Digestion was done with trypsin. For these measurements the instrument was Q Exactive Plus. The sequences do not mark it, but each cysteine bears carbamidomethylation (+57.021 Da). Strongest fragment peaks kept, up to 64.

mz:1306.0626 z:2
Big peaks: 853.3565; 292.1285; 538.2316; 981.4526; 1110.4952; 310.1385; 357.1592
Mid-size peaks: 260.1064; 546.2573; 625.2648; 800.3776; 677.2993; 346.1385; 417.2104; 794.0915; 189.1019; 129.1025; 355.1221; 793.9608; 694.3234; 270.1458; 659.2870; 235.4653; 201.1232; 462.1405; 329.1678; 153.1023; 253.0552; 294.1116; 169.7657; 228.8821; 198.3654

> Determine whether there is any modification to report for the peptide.
Yes, the peptide bears phosphorylation on S3.

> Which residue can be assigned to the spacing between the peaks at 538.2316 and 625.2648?
Subtraction gives 87.0332, which matches the residue mass of serine (S) (87.0320).

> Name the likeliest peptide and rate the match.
{"SLS[Phospho]FEMQQDELIEKPMSPMQY": "strong, 95%"}

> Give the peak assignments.
y2+ 310.14 | y4+ 538.23 | y5+ 625.26 | y7+ 853.36 | y8+ 981.45 | y9+ 1110.50 | b2+ 201.12 | y2-H2O+ 292.13 | b3-H3PO4+ 270.15 | b4-H3PO4+ 417.21 | b5-H3PO4+ 546.26 | b6-H3PO4+ 677.30 | internal-MQ 260.11 | internal-PMQ 357.16

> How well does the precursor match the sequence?
Computed m/z 1306.0619, giving +0.5 ppm error.

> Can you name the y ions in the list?
y2, y4, y5, y7, y8 and y9.